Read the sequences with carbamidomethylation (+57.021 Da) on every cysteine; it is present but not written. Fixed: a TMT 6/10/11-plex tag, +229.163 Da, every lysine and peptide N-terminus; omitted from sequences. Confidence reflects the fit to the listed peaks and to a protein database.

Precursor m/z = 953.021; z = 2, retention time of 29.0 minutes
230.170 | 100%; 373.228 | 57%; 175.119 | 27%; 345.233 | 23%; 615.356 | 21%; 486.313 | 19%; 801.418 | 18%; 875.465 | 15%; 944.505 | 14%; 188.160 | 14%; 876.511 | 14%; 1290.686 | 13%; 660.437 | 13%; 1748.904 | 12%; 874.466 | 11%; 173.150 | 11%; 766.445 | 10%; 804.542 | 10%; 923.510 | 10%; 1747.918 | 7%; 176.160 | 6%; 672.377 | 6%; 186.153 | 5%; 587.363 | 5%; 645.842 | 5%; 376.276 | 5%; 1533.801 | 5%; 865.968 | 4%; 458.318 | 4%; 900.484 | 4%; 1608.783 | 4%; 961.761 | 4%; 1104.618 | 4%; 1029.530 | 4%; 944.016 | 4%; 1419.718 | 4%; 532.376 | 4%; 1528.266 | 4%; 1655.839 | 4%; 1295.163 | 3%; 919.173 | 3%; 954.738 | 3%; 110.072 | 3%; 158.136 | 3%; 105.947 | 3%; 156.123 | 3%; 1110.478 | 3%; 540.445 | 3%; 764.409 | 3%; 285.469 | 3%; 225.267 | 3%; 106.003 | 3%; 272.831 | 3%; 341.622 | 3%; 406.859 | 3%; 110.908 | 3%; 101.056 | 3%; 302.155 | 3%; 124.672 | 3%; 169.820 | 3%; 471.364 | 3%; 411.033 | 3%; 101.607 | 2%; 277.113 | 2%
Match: E[+14.0157]LEGEVESEQKR (90%)
Modifications: methylation on E1
Chemical formula: C75[13C]8H139N19[15N]2O29
Intensity explained: 64%
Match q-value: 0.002
Protein: Myosin-2 (Myh2, G3UW82)
Position in protein: 1828-1839
Organism: Mus musculus
Measured neutral mass: 1904.027 Da
Fragment ions: 175.119 [y1]; 230.170 [whole tag]; 345.233 [a1]; 373.228 [b1]; 458.318 [a2]; 486.313 [b2]; 532.376 [y2]; 587.363 [a3]; 615.356 [b3]; 645.842 [y9^2]; 660.437 [y3]; 672.377 [b4]; 801.418 [b5]; 865.968 [b11^2]; 876.511 [y5]; 900.484 [b6]; 944.016 [precursor-H2O^2]; 944.505 [precursor-NH3^2]; 1029.530 [b7]; 1104.618 [y7]; 1290.686 [y9]; 1419.718 [y10]

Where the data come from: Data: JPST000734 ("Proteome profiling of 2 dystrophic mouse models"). Species: Mus musculus. Proteome profiling of tibialis anterior muscle from wild-type C57BL/6 mice and two dystrophin-deficient Duchenne muscular dystrophy models (mdx and mdx52) at three ages, with three mice per group. Each age was analysed as one TMT10 set containing all three genotypes, then fractionated by peptide isoelectric focusing. Recorded for this sample: strain: C57BL/6 background; material: tibialis anterior muscle; health: mixed: healthy and Duchenne muscular dystrophy models; time: 16 weeks of age; multiplexed genotypes: wild type, mdx, mdx52 (3 mice each); fraction: IEF fraction 51. The protein sample was treated with trypsin for digestion. Measured on Q Exactive (HCD).